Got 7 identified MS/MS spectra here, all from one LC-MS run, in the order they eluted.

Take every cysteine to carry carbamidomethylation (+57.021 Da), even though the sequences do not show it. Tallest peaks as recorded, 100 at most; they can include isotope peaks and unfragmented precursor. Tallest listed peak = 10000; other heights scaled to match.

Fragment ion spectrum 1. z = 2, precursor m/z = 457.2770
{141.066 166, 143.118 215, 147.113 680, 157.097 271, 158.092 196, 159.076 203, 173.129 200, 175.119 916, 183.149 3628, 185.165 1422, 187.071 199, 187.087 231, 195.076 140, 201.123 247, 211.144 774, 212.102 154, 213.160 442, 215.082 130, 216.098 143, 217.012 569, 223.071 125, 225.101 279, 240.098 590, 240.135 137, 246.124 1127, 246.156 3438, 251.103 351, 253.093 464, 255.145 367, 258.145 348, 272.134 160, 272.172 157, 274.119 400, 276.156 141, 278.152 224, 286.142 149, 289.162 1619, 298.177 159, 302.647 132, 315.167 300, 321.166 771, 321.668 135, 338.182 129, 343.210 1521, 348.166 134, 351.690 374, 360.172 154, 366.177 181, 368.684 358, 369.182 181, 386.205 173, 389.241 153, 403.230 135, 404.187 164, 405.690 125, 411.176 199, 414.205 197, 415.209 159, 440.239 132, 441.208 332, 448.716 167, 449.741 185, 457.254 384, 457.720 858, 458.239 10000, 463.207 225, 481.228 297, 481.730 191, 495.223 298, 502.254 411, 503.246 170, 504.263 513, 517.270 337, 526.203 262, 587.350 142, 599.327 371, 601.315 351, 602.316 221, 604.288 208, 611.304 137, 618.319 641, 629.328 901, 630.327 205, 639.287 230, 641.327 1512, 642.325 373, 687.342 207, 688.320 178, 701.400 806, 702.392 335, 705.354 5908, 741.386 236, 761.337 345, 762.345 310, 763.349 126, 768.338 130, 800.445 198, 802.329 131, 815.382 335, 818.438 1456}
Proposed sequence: LVNAIQQK
How sure: 0.90
Modified residues: none
What each peak is: y1 = 147.113, a2 = 185.165, b2 = 213.160, y2-NH3 = 258.145, y3-NH3 = 386.205, y3 = 403.230, y5 = 587.350, y6 = 701.400

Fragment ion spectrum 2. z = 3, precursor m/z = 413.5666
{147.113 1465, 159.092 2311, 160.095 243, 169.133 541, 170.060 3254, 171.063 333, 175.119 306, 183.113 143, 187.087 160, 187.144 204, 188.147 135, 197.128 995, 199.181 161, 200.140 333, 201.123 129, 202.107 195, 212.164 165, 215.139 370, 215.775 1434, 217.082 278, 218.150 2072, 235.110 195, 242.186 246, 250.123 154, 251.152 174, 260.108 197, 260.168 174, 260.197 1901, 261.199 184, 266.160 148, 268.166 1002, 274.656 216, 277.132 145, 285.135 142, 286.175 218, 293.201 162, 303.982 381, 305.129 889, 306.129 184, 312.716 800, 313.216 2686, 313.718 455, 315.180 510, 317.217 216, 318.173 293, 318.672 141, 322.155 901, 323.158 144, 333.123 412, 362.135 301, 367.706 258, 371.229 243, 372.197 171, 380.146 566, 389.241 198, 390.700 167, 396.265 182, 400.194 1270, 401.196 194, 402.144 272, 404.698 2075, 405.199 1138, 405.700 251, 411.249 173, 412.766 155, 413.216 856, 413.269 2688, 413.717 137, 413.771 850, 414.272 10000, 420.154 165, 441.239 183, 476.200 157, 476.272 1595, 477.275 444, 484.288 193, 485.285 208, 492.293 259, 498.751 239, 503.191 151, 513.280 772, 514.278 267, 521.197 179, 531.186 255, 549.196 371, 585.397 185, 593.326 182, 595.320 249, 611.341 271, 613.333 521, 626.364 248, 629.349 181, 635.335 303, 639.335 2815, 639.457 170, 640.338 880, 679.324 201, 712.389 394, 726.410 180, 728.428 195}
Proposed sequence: RNELLESLHK
How sure: 0.90
Modified residues: none
What each peak is: y1 = 147.113, y2-H2O = 266.160, a3 = 372.197, b3 = 400.194, b3 isotope = 401.196, y7-H2O^2 = 411.249, y4 = 484.288, a4 = 485.285, b4 = 513.280, y5-H2O = 595.320, y5 = 613.333, b5 = 626.364, y6 = 726.410

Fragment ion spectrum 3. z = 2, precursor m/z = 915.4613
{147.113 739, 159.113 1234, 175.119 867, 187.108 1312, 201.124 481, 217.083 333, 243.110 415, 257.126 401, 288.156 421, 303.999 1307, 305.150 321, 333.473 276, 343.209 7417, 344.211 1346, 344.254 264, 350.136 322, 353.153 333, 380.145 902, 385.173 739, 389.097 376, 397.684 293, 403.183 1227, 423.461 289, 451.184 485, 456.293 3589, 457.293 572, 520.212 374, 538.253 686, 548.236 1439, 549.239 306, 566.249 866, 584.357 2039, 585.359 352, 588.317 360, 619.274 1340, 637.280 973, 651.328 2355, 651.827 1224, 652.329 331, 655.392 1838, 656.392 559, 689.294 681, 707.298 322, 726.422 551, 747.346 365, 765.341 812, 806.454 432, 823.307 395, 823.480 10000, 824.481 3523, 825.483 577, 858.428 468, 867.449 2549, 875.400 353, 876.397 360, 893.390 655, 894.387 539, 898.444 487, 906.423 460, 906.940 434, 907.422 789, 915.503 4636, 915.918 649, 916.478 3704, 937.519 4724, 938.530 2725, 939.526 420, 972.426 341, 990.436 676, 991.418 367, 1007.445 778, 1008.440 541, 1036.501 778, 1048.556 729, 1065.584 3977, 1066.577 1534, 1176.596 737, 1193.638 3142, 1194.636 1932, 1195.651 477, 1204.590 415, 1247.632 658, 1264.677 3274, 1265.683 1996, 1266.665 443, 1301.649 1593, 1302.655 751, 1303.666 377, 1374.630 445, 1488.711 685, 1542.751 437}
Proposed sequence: SVTDYAQQNPAAQLPAR
How sure: 0.99
Modified residues: none
What each peak is: a2 = 159.113, y1 = 175.119, b2 = 187.108, VT internal = 201.124, TD internal = 217.083, QN internal = 243.110, QQ internal = 257.126, b3 = 288.156, y3 = 343.209, y3 isotope = 344.211, DYA internal = 350.136, TDY internal = 380.145, b4-H2O = 385.173, b4 = 403.183, TDYA internal = 451.184, y4 = 456.293, y4 isotope = 457.293, a5 = 538.253, b5-H2O = 548.236, b5-H2O isotope = 549.239, b5 = 566.249, y5 = 584.357, y5 isotope = 585.359, b6-H2O = 619.274, b6 = 637.280, y6 = 655.392, y6 isotope = 656.392, y7 = 726.422, b7 = 765.341, y8-NH3 = 806.454, y8 = 823.480, y8 isotope = 824.481, y8 2nd isotope = 825.483, precursor-NH3^2 = 906.940, y9 = 937.519, y9 isotope = 938.530, y9 2nd isotope = 939.526, b9 = 1007.445, b9 isotope = 1008.440, y10-NH3 = 1048.556, y10 = 1065.584, y11 = 1193.638, y11 isotope = 1194.636, y12 = 1264.677, y12 isotope = 1265.683, b13 = 1374.630

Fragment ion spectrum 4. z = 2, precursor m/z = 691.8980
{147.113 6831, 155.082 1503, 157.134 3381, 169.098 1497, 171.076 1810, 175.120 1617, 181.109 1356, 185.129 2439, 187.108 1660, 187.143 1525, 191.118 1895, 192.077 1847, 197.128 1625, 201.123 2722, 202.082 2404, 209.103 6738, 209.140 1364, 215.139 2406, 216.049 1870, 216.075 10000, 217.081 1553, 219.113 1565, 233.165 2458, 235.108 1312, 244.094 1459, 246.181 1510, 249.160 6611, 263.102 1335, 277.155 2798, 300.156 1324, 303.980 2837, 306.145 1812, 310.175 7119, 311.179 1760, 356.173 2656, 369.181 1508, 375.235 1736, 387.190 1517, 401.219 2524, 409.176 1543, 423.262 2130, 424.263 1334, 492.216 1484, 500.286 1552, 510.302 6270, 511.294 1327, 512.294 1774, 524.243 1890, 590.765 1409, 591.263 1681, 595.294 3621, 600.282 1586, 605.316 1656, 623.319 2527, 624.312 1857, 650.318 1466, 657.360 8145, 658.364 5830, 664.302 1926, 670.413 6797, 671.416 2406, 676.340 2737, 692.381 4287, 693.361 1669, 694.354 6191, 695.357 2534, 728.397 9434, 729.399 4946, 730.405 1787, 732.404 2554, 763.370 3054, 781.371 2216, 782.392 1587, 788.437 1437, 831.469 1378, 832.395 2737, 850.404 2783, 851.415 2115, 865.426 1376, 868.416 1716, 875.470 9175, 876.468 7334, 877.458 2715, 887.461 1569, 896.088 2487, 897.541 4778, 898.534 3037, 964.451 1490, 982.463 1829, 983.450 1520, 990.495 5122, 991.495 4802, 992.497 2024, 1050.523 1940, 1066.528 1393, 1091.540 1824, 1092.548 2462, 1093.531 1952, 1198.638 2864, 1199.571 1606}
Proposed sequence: IADSVNLPLDVVK
How sure: 0.90
Modified residues: none
What each peak is: y1 = 147.113, a2 = 157.134, b2 = 185.129, y2 = 246.181, b3 = 300.156, b4-H2O = 369.181, b4 = 387.190, y6 = 670.413, y6 isotope = 671.416, y8 = 897.541
Probable second peptide in the scan: VDGHTLASSNTDFAFSLYK, charge 3, m/z 691.67; its peaks: y2 = 310.175, y3 = 423.262, b6 = 623.319, y5 = 657.360, b7 = 694.354, y6 = 728.397, b9 = 868.416, y7 = 875.470, b10 = 982.463, y8 = 990.495, y9 = 1091.540

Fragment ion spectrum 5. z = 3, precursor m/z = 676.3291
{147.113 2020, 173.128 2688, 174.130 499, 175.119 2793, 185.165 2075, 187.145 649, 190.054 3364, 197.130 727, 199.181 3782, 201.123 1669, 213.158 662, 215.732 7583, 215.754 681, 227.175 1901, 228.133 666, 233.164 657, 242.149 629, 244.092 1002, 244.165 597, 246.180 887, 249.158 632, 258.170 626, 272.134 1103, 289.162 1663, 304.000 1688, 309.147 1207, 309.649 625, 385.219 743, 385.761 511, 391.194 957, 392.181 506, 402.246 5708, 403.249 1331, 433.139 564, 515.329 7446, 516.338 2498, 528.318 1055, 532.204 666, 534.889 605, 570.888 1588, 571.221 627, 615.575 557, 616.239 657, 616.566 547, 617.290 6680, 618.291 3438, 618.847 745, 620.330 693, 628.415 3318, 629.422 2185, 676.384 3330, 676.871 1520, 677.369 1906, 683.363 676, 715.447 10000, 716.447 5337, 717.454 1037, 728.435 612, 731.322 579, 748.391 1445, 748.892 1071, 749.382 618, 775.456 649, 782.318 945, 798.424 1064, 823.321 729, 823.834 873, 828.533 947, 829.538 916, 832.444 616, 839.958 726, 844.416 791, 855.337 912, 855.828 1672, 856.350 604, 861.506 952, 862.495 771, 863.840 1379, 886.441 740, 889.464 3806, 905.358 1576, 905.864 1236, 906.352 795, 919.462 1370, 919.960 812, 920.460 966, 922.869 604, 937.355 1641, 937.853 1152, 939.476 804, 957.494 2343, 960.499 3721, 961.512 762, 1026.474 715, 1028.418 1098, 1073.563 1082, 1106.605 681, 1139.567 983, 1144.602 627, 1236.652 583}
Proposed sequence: [Acetyl]-M[Oxidation]DQVMQFVEPSRQFVK
How sure: 0.90
Modified residues: acetylation on the N-terminus and oxidation on M1
What each peak is: y1 = 147.113, b1 = 190.054, y3^2 = 197.130, y2 = 246.180, b3 = 433.139, b4 = 532.204, y10^2 = 618.847, y12^2 = 748.391, y12^2 isotope = 748.892, y7 = 861.506, y15^2 = 919.462, y15^2 isotope = 919.960, y15^2 2nd isotope = 920.460, y10 = 1236.652

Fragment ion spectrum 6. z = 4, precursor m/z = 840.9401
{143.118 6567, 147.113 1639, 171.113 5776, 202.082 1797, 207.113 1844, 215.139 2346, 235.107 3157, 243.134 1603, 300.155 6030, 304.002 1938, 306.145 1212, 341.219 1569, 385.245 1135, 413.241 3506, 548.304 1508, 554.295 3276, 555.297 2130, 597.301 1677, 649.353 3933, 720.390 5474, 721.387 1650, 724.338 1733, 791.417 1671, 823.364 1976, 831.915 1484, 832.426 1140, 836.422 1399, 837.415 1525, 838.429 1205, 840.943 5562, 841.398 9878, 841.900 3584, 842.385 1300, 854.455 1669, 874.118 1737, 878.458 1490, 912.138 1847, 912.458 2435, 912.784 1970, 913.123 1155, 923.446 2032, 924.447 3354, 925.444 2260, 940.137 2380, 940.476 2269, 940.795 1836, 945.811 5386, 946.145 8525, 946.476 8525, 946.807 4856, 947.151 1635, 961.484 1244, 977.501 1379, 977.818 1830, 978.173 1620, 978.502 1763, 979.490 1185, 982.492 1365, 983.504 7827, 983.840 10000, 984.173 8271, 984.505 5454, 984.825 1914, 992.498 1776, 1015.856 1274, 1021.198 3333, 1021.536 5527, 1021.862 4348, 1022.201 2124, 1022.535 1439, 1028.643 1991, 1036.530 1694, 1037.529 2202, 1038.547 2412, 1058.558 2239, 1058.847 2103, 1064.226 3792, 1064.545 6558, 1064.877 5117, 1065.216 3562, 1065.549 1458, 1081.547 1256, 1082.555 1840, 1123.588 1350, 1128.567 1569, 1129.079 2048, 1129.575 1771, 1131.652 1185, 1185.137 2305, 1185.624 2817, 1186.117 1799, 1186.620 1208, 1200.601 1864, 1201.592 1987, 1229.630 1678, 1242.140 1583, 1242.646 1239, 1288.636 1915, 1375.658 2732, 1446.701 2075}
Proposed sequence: GIEILTDMSRPVELSDRETLLNSAATSLNSK
How sure: 0.99
Modified residues: none
What each peak is: a2 = 143.118, y1 = 147.113, b2 = 171.113, b3 = 300.155, LLN internal = 341.219, a4 = 385.245, b4 = 413.241, y5 = 548.304, y6 = 649.353, y7 = 720.390, y7 isotope = 721.387, y8 = 791.417, precursor^4 = 840.943, y9 = 878.458, y25^3 = 912.138, y26^3 = 945.811, y26^3 isotope = 946.145, y26^3 2nd isotope = 946.476, y26^3 3rd isotope = 946.807, y27^3 = 983.504, y27^3 isotope = 983.840, y27^3 2nd isotope = 984.173, y27^3 3rd isotope = 984.505, y10 = 992.498, y28^3 = 1021.198, y28^3 isotope = 1021.536, y28^3 2nd isotope = 1021.862, y28^3 3rd isotope = 1022.201, y29^3 = 1064.226, b20^2 = 1128.567, b20^2 isotope = 1129.079, b20^2 2nd isotope = 1129.575, b22^2 = 1242.140, b22^2 isotope = 1242.646

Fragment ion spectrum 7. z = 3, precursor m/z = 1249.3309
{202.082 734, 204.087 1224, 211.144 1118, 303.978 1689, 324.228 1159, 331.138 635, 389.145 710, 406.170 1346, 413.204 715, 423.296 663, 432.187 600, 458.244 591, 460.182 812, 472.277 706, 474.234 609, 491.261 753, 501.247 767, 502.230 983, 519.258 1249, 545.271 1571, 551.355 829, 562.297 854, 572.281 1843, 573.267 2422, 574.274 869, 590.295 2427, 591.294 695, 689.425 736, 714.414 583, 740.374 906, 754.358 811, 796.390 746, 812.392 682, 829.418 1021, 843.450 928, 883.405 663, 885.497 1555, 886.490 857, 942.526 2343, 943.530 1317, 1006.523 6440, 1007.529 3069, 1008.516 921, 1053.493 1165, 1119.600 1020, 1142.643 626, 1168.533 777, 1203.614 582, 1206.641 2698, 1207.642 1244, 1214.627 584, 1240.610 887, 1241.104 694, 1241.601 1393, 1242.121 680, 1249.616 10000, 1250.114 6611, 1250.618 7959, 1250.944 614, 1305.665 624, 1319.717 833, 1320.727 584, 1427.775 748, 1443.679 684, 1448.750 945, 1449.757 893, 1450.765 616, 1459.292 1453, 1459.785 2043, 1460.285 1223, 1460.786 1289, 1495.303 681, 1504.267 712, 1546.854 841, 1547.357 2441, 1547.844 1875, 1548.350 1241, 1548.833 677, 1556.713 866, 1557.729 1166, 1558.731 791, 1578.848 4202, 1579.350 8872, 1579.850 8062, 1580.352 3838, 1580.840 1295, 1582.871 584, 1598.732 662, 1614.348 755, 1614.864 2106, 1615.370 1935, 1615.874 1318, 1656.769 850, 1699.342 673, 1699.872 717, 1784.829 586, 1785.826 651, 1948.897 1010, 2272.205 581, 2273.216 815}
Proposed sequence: NSFGLAPAAPLQVHAPLSPTQTVEISLPLSTAGSVM[Oxidation]K
How sure: 0.90
Modified residues: oxidation on M36
What each peak is: b2 = 202.082, LPL internal = 324.228, b3-H2O = 331.138, b4-NH3 = 389.145, b4 = 406.170, a5 = 491.261, b5-H2O = 501.247, b5-NH3 = 502.230, b5 = 519.258, a6 = 562.297, b6-H2O = 572.281, b6-NH3 = 573.267, b6-NH3 isotope = 574.274, b6 = 590.295, b6 isotope = 591.294, b8-H2O = 740.374, y8 = 796.390, b9-NH3 = 812.392, b9 = 829.418, b18^2 = 886.490, y10-CH4SO = 942.526, y10-CH4SO isotope = 943.530, y10 = 1006.523, y10 isotope = 1007.529, y11 = 1119.600, y12-CH4SO = 1142.643, y12 = 1206.641, y12 isotope = 1207.642, b26-NH3^2 = 1305.665, y13 = 1319.717, y13 isotope = 1320.727, y14 = 1448.750, y14 isotope = 1449.757, y14 2nd isotope = 1450.765, y28^2 = 1459.292, y28^2 isotope = 1459.785, y28^2 2nd isotope = 1460.285, y28^2 3rd isotope = 1460.786, y31-CH4SO^2 = 1546.854, y31-CH4SO^2 isotope = 1547.357, y31^2 = 1578.848, y31^2 isotope = 1579.350, y31^2 2nd isotope = 1579.850, y31^2 3rd isotope = 1580.352, y32^2 = 1614.348, y32^2 isotope = 1614.864, y32^2 2nd isotope = 1615.370, y32^2 3rd isotope = 1615.874, y22 = 2272.205, y22 isotope = 2273.216

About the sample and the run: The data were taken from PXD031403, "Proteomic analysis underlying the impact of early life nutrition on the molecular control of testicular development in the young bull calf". The sample under study is from Bos taurus. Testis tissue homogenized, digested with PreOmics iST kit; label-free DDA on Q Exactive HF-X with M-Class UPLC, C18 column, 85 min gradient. Sample conditions: material: testes parenchyma. The digesting enzyme was trypsin. The technique used to fragment the peptides was HCD.